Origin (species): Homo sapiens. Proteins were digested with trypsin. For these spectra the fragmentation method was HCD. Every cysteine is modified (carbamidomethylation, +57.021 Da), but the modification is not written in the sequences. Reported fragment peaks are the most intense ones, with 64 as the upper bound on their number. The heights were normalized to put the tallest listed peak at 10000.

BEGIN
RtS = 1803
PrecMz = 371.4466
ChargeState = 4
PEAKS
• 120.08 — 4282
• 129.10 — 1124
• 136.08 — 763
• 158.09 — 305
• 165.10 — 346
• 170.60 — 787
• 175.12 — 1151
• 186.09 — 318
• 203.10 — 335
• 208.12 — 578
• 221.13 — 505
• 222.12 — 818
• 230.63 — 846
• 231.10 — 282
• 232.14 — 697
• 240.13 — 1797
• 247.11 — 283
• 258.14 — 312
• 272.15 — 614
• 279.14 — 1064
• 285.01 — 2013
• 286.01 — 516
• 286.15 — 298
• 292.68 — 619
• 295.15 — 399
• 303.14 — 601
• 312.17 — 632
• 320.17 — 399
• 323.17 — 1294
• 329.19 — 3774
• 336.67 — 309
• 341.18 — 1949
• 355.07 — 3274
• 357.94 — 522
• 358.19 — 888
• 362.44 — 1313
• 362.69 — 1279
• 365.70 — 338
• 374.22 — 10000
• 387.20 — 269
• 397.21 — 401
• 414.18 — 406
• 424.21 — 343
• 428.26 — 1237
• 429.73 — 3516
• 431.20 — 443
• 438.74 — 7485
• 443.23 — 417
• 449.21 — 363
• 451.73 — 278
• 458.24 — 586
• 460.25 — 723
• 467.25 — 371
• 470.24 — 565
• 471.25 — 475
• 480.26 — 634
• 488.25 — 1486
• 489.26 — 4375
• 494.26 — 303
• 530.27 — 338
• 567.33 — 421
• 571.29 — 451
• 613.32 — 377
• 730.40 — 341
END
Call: EKTFTEYRVPGR
Certainty: confident
PTMs: none | Share of listed intensity explained: 65% | From protein: Zinc finger protein 324B (ZNF324B, Q6AW86) | Location: 176-187 | Taxon: Homo sapiens | Neutral mass: 1481.757 Da
Marked peaks: 120.08 -> immonium F | 136.08 -> immonium Y | 158.09 -> y1-NH3 | 165.10 -> y3++ | 175.12 -> y1 | 203.10 -> internal-TE-CO | 231.10 -> internal-TE | 232.14 -> y2 | 240.13 -> b2-H2O | 258.14 -> b2 | 292.68 -> y5++ | 295.15 -> b5-H2O++ | 312.17 -> y3-NH3 | 320.17 -> internal-YR | 329.19 -> y3 | 341.18 -> b3-H2O | 365.70 -> y6-NH3++ | 374.22 -> y6++ | 428.26 -> y4 | 429.73 -> y7-H2O++ | 438.74 -> y7++ | 480.26 -> y8-H2O++ | 488.25 -> b4-H2O | 489.26 -> y8++ | 567.33 -> y5-NH3 | 613.32 -> y10++ | 730.40 -> y6-NH3